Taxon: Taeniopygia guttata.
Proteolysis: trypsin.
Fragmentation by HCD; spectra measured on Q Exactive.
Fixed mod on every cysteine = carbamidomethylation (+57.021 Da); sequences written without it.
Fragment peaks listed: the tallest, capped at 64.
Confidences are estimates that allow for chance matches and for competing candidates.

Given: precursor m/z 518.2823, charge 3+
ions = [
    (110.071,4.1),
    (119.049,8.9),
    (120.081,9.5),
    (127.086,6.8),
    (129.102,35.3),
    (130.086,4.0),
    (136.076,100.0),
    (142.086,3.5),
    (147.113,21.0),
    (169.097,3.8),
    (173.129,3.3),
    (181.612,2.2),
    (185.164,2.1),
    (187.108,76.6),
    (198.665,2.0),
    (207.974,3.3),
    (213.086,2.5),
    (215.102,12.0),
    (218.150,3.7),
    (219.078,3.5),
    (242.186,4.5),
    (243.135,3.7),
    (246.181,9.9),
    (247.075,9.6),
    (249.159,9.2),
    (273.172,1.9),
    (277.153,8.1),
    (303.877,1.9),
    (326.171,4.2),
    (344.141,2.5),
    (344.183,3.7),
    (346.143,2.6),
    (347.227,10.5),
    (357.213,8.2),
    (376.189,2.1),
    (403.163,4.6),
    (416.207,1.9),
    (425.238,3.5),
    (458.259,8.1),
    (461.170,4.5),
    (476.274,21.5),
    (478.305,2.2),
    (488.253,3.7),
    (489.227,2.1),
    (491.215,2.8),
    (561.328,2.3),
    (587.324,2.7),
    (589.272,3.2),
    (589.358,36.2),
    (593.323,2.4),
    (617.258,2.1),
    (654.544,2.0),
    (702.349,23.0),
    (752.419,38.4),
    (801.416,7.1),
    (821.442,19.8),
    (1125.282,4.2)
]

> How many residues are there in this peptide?
13 residues.

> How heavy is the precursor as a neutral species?
1551.825 Da, from (m/z − 1.00728) × 3.

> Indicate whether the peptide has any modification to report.
Negative.

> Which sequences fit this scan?
LKDMVDVYLETVK
Probability: 99%

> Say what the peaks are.
136.076 (imm Y), 187.108 (VD-CO internal), 752.419 (y6), 589.358 (y5), 129.102 (y1-H2O), 702.349 (b6), 476.274 (y4), 147.113 (y1), 215.102 (VD internal), 347.227 (y3), 246.181 (y2), 247.075 (DM internal), 249.159 (YL-CO internal), 357.213 (b3), 277.153 (YL internal), 458.259 (y4-H2O), 801.416 (b7), 242.186 (b2), 461.170 (DMVD internal), 326.171 (LET-H2O internal), 130.086 (y1-NH3), 344.183 (LET internal), 488.253 (b4), 243.135 (LE internal), 219.078 (DM-CO internal), 587.324 (b5), 346.143 (DMV internal)

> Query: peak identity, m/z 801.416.
Peak at m/z 801.416, assigned b7: the first 7 residues (LKDMVDV), charge 1+.

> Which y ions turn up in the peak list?
y1, y2, y3, y4, y5 and y6.

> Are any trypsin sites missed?
After K2; 1 in total.

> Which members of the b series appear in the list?
b2, b3, b4, b5, b6 and b7.